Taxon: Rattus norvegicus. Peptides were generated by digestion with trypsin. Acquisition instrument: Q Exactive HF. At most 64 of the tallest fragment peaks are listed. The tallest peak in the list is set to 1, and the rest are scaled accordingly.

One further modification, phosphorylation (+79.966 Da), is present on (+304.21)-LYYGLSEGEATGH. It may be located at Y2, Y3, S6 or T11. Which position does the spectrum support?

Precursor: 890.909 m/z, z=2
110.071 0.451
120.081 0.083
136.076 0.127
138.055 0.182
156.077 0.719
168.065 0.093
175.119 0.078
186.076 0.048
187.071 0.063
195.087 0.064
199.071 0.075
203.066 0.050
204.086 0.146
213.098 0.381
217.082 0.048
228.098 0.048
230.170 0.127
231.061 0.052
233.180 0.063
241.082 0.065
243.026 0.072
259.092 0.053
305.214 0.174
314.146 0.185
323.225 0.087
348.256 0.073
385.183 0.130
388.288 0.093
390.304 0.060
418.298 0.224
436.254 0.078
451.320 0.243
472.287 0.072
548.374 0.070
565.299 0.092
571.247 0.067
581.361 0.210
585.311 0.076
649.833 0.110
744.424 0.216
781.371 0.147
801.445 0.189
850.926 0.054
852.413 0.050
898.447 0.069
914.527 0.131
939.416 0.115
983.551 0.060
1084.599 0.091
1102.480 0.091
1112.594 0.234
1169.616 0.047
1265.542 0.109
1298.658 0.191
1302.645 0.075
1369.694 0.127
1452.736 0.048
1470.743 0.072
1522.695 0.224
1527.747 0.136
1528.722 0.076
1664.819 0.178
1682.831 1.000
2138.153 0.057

What is seen for b3 at 744.424, b4 at 801.445 and b5 at 914.527 fits S6 and does not fit Y3. Checked against b2 at 581.361, b3 at 744.424 and b4 at 801.445: S6 fits, no fit for Y2. Evidence: y3 at 314.146, y4 at 385.183 and y6 at 571.247. Fits S6. Does not fit T11. Site assignment: S6 ((+304.21)-LYYGLS(+79.97)EGEATGH).

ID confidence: almost certain, 99%
What each peak is:
| m/z | ion |
|---|---|
| 156.077 | y1 |
| 213.098 | y2 |
| 314.146 | y3 |
| 385.183 | y4 |
| 571.247 | y6 |
| 418.298 | b1 |
| 581.361 | b2 |
| 744.424 | b3 |
| 801.445 | b4 |
| 914.527 | b5 |
| 195.087 | y2-H2O |
| 939.416 | y10-H3PO4 |
| 1102.480 | y11-H3PO4 |
| 1265.542 | y12-H3PO4 |
| 983.551 | b6-H3PO4 |
| 1112.594 | b7-H3PO4 |
| 1169.616 | b8-H3PO4 |
| 1298.658 | b9-H3PO4 |
| 1369.694 | b10-H3PO4 |
| 1470.743 | b11-H3PO4 |
| 390.304 | a1 |
| 187.071 | int. EG |
| 110.071 | immonium H |
| 136.076 | immonium Y |
| 305.214 | cleaved tag |